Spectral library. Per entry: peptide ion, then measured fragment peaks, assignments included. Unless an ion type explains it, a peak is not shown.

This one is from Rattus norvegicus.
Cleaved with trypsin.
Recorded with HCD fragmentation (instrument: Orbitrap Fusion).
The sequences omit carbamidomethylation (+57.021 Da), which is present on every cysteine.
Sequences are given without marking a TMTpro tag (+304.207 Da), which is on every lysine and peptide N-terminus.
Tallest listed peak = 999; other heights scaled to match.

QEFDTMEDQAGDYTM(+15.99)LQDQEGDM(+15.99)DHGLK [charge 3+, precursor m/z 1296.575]
136.076/144 [immonium Y]
244.093/246 [internal DQ]
249.090/115 [internal TM(+15.99)]
305.214/228 [tag ion]
379.746/169 [y4^2]
405.278/123 [a1]
433.273/498 [b1]
451.320/979 [y1]
478.777/178 [y6-CH4SO^2]
510.775/121 [y6^2]
562.315/498 [b2]
564.403/260 [y2]
564.802/142 [y8-CH4SO^2]
596.800/189 [y8^2]
621.425/999 [y3]
681.388/136 [a3]
709.383/243 [b3]
758.483/541 [y4]
782.865/133 [y11^2]
824.410/732 [b4]
873.510/120 [y5]
907.448/170 [b5-H2O]
925.457/536 [b5]
956.546/157 [y6-CH4SO]
1056.498/259 [b6]
1128.594/203 [y8-CH4SO]
1185.538/276 [b7]
1192.591/99 [y8]
1300.565/358 [b8]
1428.621/163 [b9]
1499.663/157 [b10]
Certainty: almost certain, 99%

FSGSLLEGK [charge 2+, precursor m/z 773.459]
305.214/656 [tag ion]
424.288/133 [a1]
451.320/999 [y1]
452.283/282 [b1]
508.341/184 [y2]
796.453/275 [b5]
Certainty: almost certain, 99%

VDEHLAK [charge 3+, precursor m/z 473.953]
223.155/61 [internal HL-CO]
239.114/24 [internal EH-CO]
249.098/150 [internal EH-H2O]
251.150/54 [internal HL]
267.108/183 [internal EH]
305.214/115 [tag ion]
362.182/26 [internal EHL-H2O]
376.287/63 [a1]
380.193/53 [internal EHL]
382.135/46 [internal DEH]
384.203/21 [b4-H2O^2]
386.753/29 [y4^2]
393.209/249 [b4^2]
404.282/156 [b1]
449.751/23 [b5^2]
451.319/274 [y1]
519.309/720 [b2]
522.356/617 [y2]
620.356/259 [a3]
635.440/207 [y3]
648.351/999 [b3]
757.415/59 [a4]
785.409/88 [b4]
Certainty: almost certain, 99%